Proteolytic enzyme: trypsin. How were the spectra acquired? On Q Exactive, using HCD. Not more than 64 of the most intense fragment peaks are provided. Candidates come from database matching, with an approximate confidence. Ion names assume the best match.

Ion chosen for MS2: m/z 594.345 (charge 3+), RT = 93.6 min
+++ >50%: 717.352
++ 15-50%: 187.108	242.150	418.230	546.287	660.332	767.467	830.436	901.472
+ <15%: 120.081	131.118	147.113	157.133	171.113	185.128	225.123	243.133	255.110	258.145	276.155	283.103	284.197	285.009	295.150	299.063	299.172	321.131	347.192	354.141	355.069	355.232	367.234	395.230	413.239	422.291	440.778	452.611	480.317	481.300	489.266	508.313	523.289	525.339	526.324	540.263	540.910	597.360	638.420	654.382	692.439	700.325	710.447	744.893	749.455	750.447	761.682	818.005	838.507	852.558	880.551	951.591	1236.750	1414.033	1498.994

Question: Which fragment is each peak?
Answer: {"y1": 147.113, "int LA-CO": 157.133, "int LG": 171.113, "int LA": 185.128, "b2-NH3": 225.123, "b2": 242.150, "int LE": 243.133, "y2-H2O": 258.145, "y2": 276.155, "int LGL": 284.197, "int QLG": 299.172, "y3": 347.192, "b3": 355.232, "b4-NH3": 395.230, "int GLLE": 413.239, "y4": 418.230, "y5": 489.266, "b5-NH3": 508.313, "b5": 525.339, "y6": 546.287, "b6": 638.420, "y7": 660.332, "y8-NH3": 700.325, "y8": 717.352, "b7-H2O": 749.455, "b7": 767.467, "y9": 830.436, "a8": 852.558, "b8": 880.551, "y10": 901.472, "b9": 951.591}

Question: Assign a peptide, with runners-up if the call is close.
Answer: LQLGLLELALGNGAAAEK (confidence 0.99)

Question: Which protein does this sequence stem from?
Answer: Uncharacterized protein (THSYN_08175, A0A2K8U5Q7), residues 63 to 80.